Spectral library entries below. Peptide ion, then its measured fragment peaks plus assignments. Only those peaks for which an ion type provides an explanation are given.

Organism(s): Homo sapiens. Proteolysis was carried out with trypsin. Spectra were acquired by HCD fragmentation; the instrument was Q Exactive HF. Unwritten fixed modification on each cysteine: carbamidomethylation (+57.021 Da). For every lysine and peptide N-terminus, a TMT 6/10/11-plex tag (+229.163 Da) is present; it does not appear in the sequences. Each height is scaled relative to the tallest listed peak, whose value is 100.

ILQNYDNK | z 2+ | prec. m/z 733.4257
136.08	14	Imm-Y
230.17	100	tag ion
315.26	24	a1
343.25	33	b1
376.28	10	y1
428.34	3	a2
456.34	16	b2
473.29	4	y2-17
490.32	26	y2
556.40	3	a3
584.40	10	b3
605.35	7	y3
670.44	3	a4
698.44	8	b4
724.91	2	prec-17(2+)
768.41	6	y4
833.51	3	a5
861.50	2	b5
882.45	9	y5
976.53	9	b6
993.48	3	y6-17
1010.51	3	y6
1123.60	6	y7
ID confidence: near certain